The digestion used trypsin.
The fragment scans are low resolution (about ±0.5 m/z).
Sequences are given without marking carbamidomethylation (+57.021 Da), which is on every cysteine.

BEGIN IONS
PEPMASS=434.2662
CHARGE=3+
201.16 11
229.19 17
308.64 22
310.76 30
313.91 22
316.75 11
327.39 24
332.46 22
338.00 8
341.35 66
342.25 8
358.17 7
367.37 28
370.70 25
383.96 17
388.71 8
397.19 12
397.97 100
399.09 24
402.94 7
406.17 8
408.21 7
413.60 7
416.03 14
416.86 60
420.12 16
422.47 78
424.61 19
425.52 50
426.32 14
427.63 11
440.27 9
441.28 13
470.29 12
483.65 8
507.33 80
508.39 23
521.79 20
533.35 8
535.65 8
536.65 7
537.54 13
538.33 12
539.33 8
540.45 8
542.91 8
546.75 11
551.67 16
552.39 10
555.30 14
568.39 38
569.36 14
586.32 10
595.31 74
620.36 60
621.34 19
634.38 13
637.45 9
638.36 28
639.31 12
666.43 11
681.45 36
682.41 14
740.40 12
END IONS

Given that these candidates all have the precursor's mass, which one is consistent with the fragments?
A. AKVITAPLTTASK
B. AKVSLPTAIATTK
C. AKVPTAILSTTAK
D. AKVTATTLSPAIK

Result: C, AKVPTAILSTTAK.

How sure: high
Peak identities: y2-NH3 at 201.16 | y6^2 at 310.76 | b7^2 at 341.35 | y7-H2O^2 at 358.17 | y7^2 at 367.37 | b8-H2O^2 at 388.71 | b8^2 at 397.97 | y8^2 at 402.94 | y4 at 420.12 | b9^2 at 441.28 | y5 at 507.33 | y5 M+1 at 508.39 | y11^2 at 551.67 | b6 at 568.39 | b6 M+1 at 569.36 | y6 at 620.36 | y6 M+1 at 621.34 | b7 at 681.45 | b7 M+1 at 682.41